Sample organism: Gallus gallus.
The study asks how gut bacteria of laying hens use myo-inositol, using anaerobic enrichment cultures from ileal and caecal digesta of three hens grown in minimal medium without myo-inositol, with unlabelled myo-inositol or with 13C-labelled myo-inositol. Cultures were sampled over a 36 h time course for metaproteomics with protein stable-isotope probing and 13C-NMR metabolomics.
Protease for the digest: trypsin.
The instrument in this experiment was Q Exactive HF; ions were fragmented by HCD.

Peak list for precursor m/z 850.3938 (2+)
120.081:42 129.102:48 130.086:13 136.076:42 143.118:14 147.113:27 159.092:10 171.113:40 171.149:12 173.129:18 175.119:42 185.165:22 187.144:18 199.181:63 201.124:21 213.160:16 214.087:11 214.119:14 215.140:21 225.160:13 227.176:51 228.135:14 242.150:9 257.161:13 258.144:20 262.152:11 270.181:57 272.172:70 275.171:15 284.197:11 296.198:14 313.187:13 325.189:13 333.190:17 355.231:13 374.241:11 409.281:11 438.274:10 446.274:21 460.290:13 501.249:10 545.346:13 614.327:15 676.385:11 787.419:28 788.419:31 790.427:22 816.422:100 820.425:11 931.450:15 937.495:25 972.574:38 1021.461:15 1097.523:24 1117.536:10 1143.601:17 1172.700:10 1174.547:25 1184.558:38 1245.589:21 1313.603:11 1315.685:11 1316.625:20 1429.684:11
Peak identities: y_1 175.119 | y_2 262.152 | y_3 333.190 | y_4 446.274 | y_5 545.346 | y_6 676.385 | y_7 790.427 | y_8 937.495 | y_9 1097.523 | y_10 1184.558 | y_11 1313.603 | b_2 171.113 | a_2 143.118 | VLA internal 284.197 | immonium F 120.081
What it could be: {"LGTDESC(cam)FNMVLASR": 0.99}
Mods: carbamidomethylation on C7; Molecular formula: C70H114N20O25S2; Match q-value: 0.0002; Organism: Gallus gallus